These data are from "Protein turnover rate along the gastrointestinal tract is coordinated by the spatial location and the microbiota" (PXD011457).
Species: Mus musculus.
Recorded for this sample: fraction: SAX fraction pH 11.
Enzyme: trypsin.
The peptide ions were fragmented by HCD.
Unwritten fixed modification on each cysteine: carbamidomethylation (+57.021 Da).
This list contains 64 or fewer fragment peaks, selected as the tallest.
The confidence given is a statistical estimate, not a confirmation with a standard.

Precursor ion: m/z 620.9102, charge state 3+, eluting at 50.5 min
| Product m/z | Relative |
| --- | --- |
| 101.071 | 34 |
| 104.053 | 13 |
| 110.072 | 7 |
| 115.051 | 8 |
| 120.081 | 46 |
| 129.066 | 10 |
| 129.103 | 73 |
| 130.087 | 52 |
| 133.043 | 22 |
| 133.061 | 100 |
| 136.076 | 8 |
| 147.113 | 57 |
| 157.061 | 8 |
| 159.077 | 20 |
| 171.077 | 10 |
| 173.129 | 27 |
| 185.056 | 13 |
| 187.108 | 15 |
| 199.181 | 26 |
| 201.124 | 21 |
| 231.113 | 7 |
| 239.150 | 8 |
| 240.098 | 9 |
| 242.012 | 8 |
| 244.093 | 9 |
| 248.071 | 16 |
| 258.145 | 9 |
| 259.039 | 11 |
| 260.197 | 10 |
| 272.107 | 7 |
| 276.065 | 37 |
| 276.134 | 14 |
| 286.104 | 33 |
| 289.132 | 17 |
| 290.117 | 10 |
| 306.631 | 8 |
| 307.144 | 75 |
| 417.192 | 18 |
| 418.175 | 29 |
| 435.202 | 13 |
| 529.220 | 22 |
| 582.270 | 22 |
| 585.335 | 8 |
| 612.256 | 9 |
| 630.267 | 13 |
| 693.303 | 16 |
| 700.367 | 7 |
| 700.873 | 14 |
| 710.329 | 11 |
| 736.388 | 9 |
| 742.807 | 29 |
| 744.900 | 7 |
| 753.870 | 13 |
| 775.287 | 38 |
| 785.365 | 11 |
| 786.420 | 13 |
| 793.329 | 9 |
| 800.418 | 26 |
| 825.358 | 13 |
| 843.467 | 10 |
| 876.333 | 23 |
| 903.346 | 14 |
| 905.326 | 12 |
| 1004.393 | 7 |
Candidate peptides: {"DCTPRCDMDQFQCK": 0.99}
Theoretical neutral mass: 1859.7059 Da; Mass error: +1.5 ppm; Intensity explained: 56%; Bonds covered: 10 of 13; From protein: Prolow-density lipoprotein receptor-related protein 1 (Lrp1, Q91ZX7); Organism: Mus musculus; Neutral mass: 1859.709 Da
Marked peaks:
ion	m/z
y2	307.144
y1-H2O	129.103
y1	147.113
y1-NH3	130.087
F immonium	120.081
internal PRCDMD	775.287
b2	276.065
Q immonium	101.071
y11++	742.807
y3-NH3	418.175
y4	582.270
y12+++	529.220
C(cam) immonium	133.043
y3-H2O	417.192
y2-H2O	289.132
y5-NH3	693.303
a2	248.071
b5	630.267
M immonium	104.053
y3	435.202
y6	825.358
b7	905.326
y5	710.329
y2-NH3	290.117
y12++	793.329
b5-H2O	612.256
b5-H2O++	306.631